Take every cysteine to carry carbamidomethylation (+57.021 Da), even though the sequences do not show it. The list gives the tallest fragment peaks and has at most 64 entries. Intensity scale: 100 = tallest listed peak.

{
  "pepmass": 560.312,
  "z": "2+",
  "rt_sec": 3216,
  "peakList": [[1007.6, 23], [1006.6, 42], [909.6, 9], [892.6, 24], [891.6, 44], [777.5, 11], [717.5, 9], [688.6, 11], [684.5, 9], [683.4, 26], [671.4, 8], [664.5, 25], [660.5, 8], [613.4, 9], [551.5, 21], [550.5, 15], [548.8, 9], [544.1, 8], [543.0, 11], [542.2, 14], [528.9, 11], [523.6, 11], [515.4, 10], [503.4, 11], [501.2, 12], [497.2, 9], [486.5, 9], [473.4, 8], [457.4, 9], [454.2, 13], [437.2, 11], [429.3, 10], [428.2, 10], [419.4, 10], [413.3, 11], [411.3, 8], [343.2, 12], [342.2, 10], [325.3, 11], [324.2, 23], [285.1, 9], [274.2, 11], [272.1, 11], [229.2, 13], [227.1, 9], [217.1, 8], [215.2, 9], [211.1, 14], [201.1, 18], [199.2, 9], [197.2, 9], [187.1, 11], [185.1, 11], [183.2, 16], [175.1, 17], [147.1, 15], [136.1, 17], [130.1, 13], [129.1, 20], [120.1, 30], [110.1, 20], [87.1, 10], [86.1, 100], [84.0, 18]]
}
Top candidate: IDGGINYIVR (near certain)
PTMs: none | Intensity explained: 30% | Bonds covered: 7 of 9 | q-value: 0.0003 | Taxon: Toxoplasma gondii | Residues whose order the peaks leave open: Y7-I8
Ions assigned: immonium Y (136.1), y1+ (175.1), a2+ (201.1), b2+ (229.2), y2+ (274.2), b4+ (343.2), y4+ (550.5), parent-H2O++ (551.5), y5+ (664.5), y6+ (777.5), y8+ (891.6), y8+ isotope (892.6), y9+ (1006.6), y9+ isotope (1007.6)

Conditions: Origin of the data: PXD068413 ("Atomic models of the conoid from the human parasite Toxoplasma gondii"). The sample is from Toxoplasma gondii. For digestion, trypsin was used. Which instrument? Orbitrap Eclipse. MS2 resolution: low (0.5 m/z tolerance).